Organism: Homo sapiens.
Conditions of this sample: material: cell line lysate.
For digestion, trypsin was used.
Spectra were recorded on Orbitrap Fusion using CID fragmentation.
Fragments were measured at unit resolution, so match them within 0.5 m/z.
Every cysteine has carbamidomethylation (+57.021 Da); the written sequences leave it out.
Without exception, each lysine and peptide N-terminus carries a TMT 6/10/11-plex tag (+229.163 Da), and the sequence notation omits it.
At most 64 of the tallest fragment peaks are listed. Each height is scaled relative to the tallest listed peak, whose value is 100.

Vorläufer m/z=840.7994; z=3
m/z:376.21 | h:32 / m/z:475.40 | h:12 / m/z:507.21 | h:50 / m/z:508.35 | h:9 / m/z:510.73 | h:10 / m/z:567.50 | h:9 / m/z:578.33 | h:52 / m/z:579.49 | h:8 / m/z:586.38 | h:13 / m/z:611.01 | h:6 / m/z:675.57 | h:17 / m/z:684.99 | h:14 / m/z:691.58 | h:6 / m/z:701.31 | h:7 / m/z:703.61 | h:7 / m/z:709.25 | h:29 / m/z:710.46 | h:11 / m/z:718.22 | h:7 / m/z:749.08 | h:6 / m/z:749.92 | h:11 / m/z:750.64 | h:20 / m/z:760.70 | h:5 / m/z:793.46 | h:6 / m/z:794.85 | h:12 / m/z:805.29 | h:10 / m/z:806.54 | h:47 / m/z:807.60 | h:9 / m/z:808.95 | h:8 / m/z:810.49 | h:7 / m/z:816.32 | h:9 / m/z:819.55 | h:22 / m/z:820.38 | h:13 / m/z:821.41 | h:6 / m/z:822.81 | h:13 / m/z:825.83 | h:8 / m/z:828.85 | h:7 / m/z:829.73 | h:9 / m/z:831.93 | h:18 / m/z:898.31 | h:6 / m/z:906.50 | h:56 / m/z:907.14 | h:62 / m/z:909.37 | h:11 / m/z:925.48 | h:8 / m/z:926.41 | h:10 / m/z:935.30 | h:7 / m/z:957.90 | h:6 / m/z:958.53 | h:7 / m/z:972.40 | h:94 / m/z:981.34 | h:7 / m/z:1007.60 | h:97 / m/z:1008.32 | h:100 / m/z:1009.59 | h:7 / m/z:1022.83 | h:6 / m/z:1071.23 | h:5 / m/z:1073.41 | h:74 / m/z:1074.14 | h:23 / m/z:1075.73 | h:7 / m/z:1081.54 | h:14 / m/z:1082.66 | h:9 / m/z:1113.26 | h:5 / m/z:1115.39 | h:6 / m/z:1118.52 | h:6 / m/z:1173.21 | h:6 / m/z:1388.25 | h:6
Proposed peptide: LLVEHQAISFMLAEMAMK
Reliability: 0.99
Modified residues: only the fixed ones; Elemental formula: C108[13C]8H192N24[15N]2O29S3; Calculated monoisotopic mass: 2519.3720 Da; Precursor mass error: +1.7 ppm; Share of listed intensity explained: 53%; Cleavages seen: 10 of 17; Observed mass: 2519.376 Da; Residues the ladder does not order: L1-Q6, F10-M11, A13-E14
Fragment matches: 1007.60 (b16²⁺), 972.40 (b15²⁺), 1073.41 (b17²⁺), 906.50 (b14²⁺), 578.33 (y3), 507.21 (y2), 806.54 (b12²⁺), 376.21 (y1), 709.25 (y4), 750.64 (y11²⁺), 475.40 (b6²⁺), 749.92 (b11²⁺), 909.37 (y6), 510.73 (b7²⁺), 508.35 (y2 iso1), 567.50 (b8²⁺), 579.49 (y3 iso1), 611.01 (b9²⁺), 793.46 (a5)